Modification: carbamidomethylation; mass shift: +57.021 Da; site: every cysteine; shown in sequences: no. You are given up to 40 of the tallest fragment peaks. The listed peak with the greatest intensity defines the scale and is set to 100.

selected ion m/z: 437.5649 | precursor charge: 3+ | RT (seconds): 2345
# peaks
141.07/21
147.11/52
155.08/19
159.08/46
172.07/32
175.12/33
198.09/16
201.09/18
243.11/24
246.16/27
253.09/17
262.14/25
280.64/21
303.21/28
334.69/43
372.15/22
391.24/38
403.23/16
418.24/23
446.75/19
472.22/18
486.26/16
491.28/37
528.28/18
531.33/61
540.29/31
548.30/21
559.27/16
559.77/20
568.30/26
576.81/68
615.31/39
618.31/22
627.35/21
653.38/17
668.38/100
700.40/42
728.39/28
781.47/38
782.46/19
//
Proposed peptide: GTGNAEIHLDRK
Chance of being right: 99%
Mods: none | Elemental formula: C54H91N19O19 | Monoisotopic mass: 1309.6739 Da | Error: -0.8 ppm | Explained intensity: 61% | Cleavages seen: 9 of 11 | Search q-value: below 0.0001 | Protein: Transcription termination factor Rho (rho, A0A1Z3NDS0) | Location: 481-492 | Measured neutral mass: 1309.673 Da | Order not shown by the fragments: G1-T2, A5-E6
Peak annotations: 147.11 y1; 303.21 y2; 418.24 y3; 531.33 y4; 668.38 y5; 334.69 y5 2+; 781.47 y6; 391.24 y6 2+; 491.28 y8 2+; 548.30 y9 2+; 576.81 y10 2+; 159.08 b2; 446.75 y7-H2O 2+; 568.30 y10-NH3 2+; 141.07 b2-H2O; 198.09 b3-H2O; 172.07 internal GN; 201.09 internal AE; 243.11 internal GNA; 372.15 internal GNAE

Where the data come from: Experimental condition: organism: Bdellovibrio bacteriovorus; material: cells; extract: whole cell extract; method: Q Exactive, HCD, 120 min gradient. The enzyme used for digestion was trypsin. Fragmented using HCD.